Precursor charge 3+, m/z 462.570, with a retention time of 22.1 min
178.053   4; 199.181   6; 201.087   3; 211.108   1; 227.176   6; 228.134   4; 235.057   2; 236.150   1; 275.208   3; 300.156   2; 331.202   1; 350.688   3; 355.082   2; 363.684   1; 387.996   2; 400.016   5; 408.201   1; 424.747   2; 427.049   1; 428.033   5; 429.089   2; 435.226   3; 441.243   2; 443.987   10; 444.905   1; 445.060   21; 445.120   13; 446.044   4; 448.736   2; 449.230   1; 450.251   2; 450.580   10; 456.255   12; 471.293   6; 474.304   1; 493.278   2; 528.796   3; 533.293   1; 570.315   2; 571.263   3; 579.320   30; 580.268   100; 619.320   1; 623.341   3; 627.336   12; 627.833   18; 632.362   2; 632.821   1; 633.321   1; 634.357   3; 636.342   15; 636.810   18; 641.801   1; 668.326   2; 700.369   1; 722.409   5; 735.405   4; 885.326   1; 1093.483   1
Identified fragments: {"275.21": "y2 +KK", "700.37": "y5 +YFD", "350.69": "y5++", "408.20": "y6++ +D", "580.27": "y9++ +SQE", "636.81": "y10++ +L", "227.18": "b2 +IL", "571.26": "y9-H2O++", "668.33": "b6-H2O", "1093.48": "b9-H2O", "199.18": "a2"}
Best hit: ILSQEDYFDKK, probability 99%
Calculated mass: 1384.6874 Da; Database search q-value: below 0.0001; Residues the ladder does not order: S3-E5, Y7-D9

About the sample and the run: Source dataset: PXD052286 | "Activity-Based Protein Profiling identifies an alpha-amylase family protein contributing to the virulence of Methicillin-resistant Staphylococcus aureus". The sample was obtained from Staphylococcus aureus. Sample conditions: strain: USA300 JE2; material: cells; medium: tryptic soy agar with 100 mM MgCl2; time: 24 h growth; extract: streptavidin enrichment of probe-labelled proteins. Enzyme: trypsin. Instrument: LTQ Orbitrap, CID.